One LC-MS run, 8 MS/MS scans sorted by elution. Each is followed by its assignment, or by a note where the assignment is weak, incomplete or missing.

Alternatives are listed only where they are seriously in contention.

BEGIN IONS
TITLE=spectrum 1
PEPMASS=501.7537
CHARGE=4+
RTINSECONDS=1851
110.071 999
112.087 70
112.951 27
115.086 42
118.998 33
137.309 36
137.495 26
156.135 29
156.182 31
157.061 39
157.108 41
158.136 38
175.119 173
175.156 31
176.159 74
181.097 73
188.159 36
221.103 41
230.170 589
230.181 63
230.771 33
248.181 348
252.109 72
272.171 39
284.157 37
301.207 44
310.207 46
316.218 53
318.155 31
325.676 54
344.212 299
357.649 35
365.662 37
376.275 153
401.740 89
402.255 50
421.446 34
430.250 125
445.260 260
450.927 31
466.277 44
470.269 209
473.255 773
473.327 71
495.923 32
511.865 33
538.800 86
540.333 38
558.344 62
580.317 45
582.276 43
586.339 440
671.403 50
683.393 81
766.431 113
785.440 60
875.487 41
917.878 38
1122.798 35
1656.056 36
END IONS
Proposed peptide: [TMT6plex]-NELPM[Oxidation]HHNS[Phospho]SRK[TMT6plex] (85%) or [TMT6plex]-NELPM[Oxidation]HHNSS[Phospho]RK[TMT6plex] (15%)
Positional isomers that this scan does not fully resolve.
Formula: C75[13C]8H137N24[15N]2O27PS | Calculated monoisotopic mass: 2002.9814 Da | Bond coverage: 6 of 11 | Protein: Centromere protein C (CENPC, Q03188)
Peak assignments, taking the likeliest candidate:
110.071: imm H
112.087: imm R-NH3
230.170: whole tag
252.109: int(HN)
310.207: y3++
316.218: a1
344.212: b1
376.275: y1
401.740: y5-H3PO4++
445.260: a2
470.269: y6-H3PO4++
473.255: b2
538.800: y7-H3PO4++
558.344: a3
586.339: b3
683.393: b4
766.431: b5-CH4SO

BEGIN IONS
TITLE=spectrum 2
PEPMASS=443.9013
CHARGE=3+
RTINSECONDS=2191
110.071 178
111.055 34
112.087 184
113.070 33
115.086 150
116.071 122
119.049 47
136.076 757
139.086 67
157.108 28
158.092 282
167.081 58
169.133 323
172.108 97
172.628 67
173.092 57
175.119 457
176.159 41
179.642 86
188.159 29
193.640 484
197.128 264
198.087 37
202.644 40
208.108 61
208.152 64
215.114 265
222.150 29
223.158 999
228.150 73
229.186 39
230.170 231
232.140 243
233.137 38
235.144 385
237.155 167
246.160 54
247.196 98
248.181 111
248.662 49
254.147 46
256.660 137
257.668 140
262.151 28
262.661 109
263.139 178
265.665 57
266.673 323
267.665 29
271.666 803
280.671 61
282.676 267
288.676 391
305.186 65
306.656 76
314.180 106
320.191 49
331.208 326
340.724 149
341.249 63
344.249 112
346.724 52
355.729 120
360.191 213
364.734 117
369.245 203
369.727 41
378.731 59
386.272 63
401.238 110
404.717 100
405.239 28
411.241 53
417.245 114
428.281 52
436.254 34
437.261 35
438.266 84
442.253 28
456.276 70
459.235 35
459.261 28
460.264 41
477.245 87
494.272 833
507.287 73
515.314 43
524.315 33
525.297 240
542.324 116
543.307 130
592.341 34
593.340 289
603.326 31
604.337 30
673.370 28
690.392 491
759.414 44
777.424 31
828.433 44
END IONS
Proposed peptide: [TMT6plex]-RSS[Phospho]PVYVGR (95%) or [TMT6plex]-RS[Phospho]SPVYVGR (5%)
Positional isomers that this scan does not fully resolve.
Formula: C52[13C]4H94N16[15N]O18P | Calculated monoisotopic mass: 1328.6805 Da | Bond coverage: 8 of 8 | Protein: Protein-glutamine gamma-glutamyltransferase 2 (TGM2, P21980)
Peak assignments, taking the likeliest candidate:
112.087: imm R-NH3
136.076: imm Y
157.108: y1-H2O
158.092: y1-NH3
169.133: int(PV-CO)
175.119: y1
193.640: b1++
197.128: int(PV)
215.114: y2-NH3
228.150: b2-H2O++
230.170: whole tag
232.140: y2
235.144: int(VY-CO)
237.155: b2++
263.139: int(VY)
271.666: b3-H3PO4++
314.180: y3-NH3
320.191: b4-H3PO4++
331.208: y3
360.191: int(PVY)
369.727: b5-H3PO4++
386.272: b1
411.241: precursor-H3PO4+++
456.276: b2-NH3
459.261: int(PVYV)
477.245: y4-NH3
494.272: y4
542.324: b3-H3PO4
593.340: y5
673.370: y6-NH3
690.392: y6
759.414: y7-H3PO4

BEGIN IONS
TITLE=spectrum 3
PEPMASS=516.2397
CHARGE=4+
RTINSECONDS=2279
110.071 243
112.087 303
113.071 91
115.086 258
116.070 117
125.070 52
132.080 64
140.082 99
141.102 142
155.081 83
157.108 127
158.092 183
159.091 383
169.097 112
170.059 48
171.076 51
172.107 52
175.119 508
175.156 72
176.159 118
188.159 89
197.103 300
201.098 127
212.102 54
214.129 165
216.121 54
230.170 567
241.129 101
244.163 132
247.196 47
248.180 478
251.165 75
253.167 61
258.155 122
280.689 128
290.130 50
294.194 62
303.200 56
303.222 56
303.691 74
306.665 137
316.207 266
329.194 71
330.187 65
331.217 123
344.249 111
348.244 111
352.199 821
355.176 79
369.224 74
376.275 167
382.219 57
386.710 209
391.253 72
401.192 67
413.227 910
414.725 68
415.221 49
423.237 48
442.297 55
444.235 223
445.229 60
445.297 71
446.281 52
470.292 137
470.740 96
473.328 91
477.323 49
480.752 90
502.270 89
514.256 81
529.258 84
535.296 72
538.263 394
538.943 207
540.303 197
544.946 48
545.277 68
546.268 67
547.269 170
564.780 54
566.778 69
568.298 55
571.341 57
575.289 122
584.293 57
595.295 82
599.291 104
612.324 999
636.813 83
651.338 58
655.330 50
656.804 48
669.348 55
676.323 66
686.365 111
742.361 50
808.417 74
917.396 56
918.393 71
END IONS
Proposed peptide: [TMT6plex]-TRTDS[Phospho]TSDGRPAWM[Oxidation]R (85%) or [TMT6plex]-TRTDSTS[Phospho]DGRPAWM[Oxidation]R (10%)
Positional isomers that this scan does not fully resolve.
Formula: C78[13C]4H134N26[15N]O31PS | Calculated monoisotopic mass: 2060.9302 Da | Bond coverage: 6 of 14 | Protein: Cytoplasmic dynein 1 heavy chain 1 (DYNC1H1, Q14204)
Peak assignments, taking the likeliest candidate:
112.087: imm R-NH3
157.108: y1-H2O
158.092: y1-NH3
159.091: imm W
175.119: y1
230.170: whole tag
244.163: b2++
258.155: y2-CH4SO
303.222: a1
331.217: b1
352.199: b4++
355.176: int(PAW)
382.219: int(GRPA)
386.710: b5-H3PO4++
413.227: y7-CH4SO++
444.235: y3-CH4SO
445.229: y7++
470.292: b2-NH3
480.752: b7-H3PO4++
538.263: b8-H3PO4++
566.778: b9-H3PO4++
571.341: b3-NH3
612.324: y5-CH4SO
676.323: y5
686.365: b4-NH3

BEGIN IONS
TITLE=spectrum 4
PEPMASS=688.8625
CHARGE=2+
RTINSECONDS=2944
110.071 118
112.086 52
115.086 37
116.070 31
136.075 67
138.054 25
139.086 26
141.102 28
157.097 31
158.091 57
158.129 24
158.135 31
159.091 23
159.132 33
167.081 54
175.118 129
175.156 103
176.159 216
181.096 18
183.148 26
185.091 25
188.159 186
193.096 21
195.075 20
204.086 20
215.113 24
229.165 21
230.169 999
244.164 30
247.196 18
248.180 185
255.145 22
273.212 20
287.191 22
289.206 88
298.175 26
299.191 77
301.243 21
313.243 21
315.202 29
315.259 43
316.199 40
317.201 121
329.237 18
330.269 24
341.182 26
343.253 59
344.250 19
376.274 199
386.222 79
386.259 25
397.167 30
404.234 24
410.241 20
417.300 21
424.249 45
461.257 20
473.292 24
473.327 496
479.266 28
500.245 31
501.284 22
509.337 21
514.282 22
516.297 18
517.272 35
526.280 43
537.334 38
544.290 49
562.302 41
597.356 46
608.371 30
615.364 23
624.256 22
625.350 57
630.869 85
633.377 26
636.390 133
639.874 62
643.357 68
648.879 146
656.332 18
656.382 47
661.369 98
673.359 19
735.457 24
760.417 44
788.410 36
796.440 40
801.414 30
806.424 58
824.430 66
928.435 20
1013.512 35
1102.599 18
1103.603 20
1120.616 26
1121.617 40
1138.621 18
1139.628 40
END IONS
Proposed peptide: [TMT6plex]-SSGT[Phospho]VYPK[TMT6plex] (95%)
Formula: C53[13C]8H100N11[15N]2O20P | Calculated monoisotopic mass: 1375.7154 Da | Bond coverage: 7 of 7 | Protein: CD2-associated protein (CD2AP, Q9Y5K6)
Peak assignments:
136.075: imm Y
230.169: whole tag
289.206: a1
317.201: b1
376.274: y1
386.222: b2-H2O
404.234: b2
461.257: b3
473.327: y2
544.290: b4-H3PO4
624.256: b4-H2O
636.390: y3
639.874: precursor-H3PO4++
643.357: b5-H3PO4
735.457: y4
806.424: b6-H3PO4

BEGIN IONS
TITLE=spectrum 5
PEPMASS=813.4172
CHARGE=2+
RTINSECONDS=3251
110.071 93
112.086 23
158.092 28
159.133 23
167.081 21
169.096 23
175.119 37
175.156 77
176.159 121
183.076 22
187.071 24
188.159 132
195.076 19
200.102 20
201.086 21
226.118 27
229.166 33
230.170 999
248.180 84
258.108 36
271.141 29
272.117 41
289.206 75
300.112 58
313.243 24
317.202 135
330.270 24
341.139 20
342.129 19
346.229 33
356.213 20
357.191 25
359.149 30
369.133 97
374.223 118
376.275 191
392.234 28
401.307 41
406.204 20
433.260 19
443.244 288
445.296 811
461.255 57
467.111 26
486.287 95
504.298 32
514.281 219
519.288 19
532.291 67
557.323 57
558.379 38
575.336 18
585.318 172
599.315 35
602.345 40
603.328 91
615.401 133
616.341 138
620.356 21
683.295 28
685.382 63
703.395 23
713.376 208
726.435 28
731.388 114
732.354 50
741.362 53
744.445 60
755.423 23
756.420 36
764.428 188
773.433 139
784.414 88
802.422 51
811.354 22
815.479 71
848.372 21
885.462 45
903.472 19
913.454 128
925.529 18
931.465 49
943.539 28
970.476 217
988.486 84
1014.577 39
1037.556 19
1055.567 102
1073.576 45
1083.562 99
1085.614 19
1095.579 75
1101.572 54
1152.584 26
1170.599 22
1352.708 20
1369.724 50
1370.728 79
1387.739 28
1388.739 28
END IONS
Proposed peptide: [TMT6plex]-GNY[Phospho]RLGLS[Phospho]K[TMT6plex] (90%)
Formula: C60[13C]8H116N16[15N]2O23P2 | Calculated monoisotopic mass: 1624.8145 Da | Bond coverage: 4 of 8 | Protein: Zinc finger protein 169 (ZNF169, Q14929)
Peak assignments:
112.086: imm R-NH3
230.170: whole tag
357.191: y4++
376.275: y1
445.296: y2-H3PO4
558.379: y3-H3PO4
615.401: y4-H3PO4
713.376: y4
764.428: precursor-H3PO4++
913.454: b5
970.476: b6
1055.567: a7
1083.562: b7
1152.584: b8-H3PO4

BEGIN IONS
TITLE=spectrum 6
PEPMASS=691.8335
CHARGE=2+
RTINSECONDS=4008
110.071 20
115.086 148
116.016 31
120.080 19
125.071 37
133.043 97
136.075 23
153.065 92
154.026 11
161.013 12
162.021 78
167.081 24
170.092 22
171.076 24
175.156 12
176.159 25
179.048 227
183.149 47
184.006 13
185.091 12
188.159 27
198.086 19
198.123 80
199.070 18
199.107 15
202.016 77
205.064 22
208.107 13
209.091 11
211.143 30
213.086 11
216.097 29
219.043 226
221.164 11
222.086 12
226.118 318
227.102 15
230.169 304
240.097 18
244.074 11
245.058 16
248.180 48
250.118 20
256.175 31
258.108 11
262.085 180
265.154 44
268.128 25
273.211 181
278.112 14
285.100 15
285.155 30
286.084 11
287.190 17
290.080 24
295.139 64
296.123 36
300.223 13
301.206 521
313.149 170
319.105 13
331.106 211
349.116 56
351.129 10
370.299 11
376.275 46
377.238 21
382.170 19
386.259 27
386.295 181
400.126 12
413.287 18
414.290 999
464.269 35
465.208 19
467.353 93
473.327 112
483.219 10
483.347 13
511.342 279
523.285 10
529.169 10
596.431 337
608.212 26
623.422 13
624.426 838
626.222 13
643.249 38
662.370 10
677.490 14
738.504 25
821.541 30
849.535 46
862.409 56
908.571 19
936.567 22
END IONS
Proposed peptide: [TMT6plex]-ALPLPQSST[Phospho]C[Carbamidomethyl] (75%) or [TMT6plex]-ALPLPQSS[Phospho]TC[Carbamidomethyl] (20%)
Positional isomers that this scan does not fully resolve.
Protein: Insulin-like growth factor 1 receptor (IGF1R, P08069)
Peak assignments, taking the likeliest candidate:
133.043: imm C(cam)
179.048: y1
183.149: int(LP-CO)
198.086: int(QS-H2O)
198.123: int(PQ-CO)
211.143: int(LP)
216.097: int(QS)
226.118: int(PQ)
230.169: whole tag
262.085: y2-H3PO4
273.211: a1
295.139: int(PQS-H2O)
301.206: b1
313.149: int(PQS)
349.116: y3-H3PO4
386.295: a2
414.290: b2
483.347: a3
511.342: b3
523.285: int(PLPQS)
596.431: a4
624.426: b4
821.541: a6
849.535: b6
908.571: a7
936.567: b7

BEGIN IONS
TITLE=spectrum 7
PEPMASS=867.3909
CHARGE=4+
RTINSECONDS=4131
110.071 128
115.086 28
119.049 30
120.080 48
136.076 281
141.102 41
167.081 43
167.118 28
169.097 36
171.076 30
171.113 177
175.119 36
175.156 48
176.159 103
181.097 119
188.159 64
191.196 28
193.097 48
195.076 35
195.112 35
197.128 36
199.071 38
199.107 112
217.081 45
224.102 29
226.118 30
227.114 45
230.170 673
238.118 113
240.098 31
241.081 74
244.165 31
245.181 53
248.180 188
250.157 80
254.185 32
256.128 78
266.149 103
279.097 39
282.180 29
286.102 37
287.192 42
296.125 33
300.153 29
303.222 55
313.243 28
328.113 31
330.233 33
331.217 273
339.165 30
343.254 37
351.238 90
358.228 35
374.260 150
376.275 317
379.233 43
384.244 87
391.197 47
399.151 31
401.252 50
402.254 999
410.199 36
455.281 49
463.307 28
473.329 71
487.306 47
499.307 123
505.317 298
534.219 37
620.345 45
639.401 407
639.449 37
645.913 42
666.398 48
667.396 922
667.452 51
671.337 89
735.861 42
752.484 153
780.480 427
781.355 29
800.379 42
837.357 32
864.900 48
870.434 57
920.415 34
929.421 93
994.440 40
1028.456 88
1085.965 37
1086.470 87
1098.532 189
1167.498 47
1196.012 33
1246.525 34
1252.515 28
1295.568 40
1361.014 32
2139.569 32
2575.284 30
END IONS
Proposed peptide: [TMT6plex]-TAPPALPTGYDS[Phospho]EEEEESRPMSYDEK[TMT6plex] (90%)
Formula: C140[13C]8H227N32[15N]2O57PS | Calculated monoisotopic mass: 3465.5577 Da | Bond coverage: 15 of 25 | Protein: Bromodomain-containing protein 2 (BRD2, P25440)
Peak assignments:
136.076: imm Y
141.102: int(AP-CO)
167.118: int(PP-CO)
169.097: int(AP)
171.113: int(PT-CO)
181.097: int(PT-H2O)
195.112: int(PP)
199.071: int(ES-H2O)
199.107: int(PT)
217.081: int(ES)
230.170: whole tag
238.118: int(PTG-H2O)
256.128: int(PTG)
266.149: int(APP)
279.097: int(YD)
282.180: int(PAL)
303.222: a1
331.217: b1
374.260: a2
376.275: y1
379.233: int(PPAL)
384.244: b2-H2O
402.254: b2
487.306: y2-H2O
499.307: b3
505.317: y2
534.219: int(PTGYD)
620.345: y3
639.401: a5
667.396: b5
671.337: y9++
735.861: y10++
752.484: a6
780.480: b6
800.379: y11++
864.900: y12++
870.434: y5
920.415: y13-H2O++
929.421: y13++
1028.456: y15-H3PO4++
1085.965: y16-H3PO4++
1086.470: y16-H3PO4++ 13C
1098.532: y7
1167.498: y17-H3PO4++
1196.012: y18-H3PO4++
1246.525: y19-H3PO4++

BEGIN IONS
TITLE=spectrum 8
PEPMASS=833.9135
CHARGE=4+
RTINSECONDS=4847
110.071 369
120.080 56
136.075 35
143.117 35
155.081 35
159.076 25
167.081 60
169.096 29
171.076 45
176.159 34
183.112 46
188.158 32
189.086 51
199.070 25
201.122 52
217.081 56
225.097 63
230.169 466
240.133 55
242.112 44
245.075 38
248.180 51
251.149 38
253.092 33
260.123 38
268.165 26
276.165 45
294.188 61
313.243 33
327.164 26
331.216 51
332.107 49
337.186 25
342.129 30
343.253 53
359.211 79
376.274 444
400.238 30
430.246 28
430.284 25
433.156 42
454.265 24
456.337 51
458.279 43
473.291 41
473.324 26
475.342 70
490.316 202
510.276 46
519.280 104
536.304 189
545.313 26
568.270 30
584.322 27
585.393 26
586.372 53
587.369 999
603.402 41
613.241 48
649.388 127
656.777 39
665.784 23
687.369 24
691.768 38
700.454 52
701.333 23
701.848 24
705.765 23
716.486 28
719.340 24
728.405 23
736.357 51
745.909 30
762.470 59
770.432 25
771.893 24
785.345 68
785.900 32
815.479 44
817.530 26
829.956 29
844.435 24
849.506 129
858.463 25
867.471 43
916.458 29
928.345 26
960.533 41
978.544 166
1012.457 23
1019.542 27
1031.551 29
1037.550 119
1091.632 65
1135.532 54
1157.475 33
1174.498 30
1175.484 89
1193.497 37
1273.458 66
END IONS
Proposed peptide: [TMT6plex]-EVSS[Phospho]RPST[Phospho]PGLSVVSGISATSEDIPNK[TMT6plex] (45%) or [TMT6plex]-EVSSRPS[Phospho]T[Phospho]PGLSVVSGISATSEDIPNK[TMT6plex] (25%) or [TMT6plex]-EVSS[Phospho]RPS[Phospho]TPGLSVVSGISATSEDIPNK[TMT6plex] (20%)
Positional isomers that this scan does not fully resolve.
Protein: GTPase-activating protein and VPS9 domain-containing protein 1 (GAPVD1, Q14C86)
Peak assignments, taking the likeliest candidate:
230.169: whole tag
242.112: int(SAT-H2O)
260.123: int(SAT)
268.165: int(PGL)
294.188: y3++
331.216: a1
332.107: int(SED)
359.211: b1
376.274: y1
430.284: a2
433.156: int(TSED)
454.265: int(PGLSV)
458.279: b2
473.291: y2-NH3
490.316: y2
545.313: b3
568.270: b8-H3PO4++
587.369: y3
656.777: b9-H2O++
665.784: b9++
700.454: y4
701.848: b11-H3PO4++
770.432: b5-H3PO4
785.345: b12-H2O++
815.479: y5
844.435: b14-H3PO4++
916.458: b16-H3PO4++
1031.551: y7
1135.532: b8-H3PO4

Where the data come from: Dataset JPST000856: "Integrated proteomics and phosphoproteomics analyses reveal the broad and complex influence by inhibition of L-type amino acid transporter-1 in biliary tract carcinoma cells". Origin (species): Homo sapiens. The protease here was trypsin. Data were collected on Q Exactive.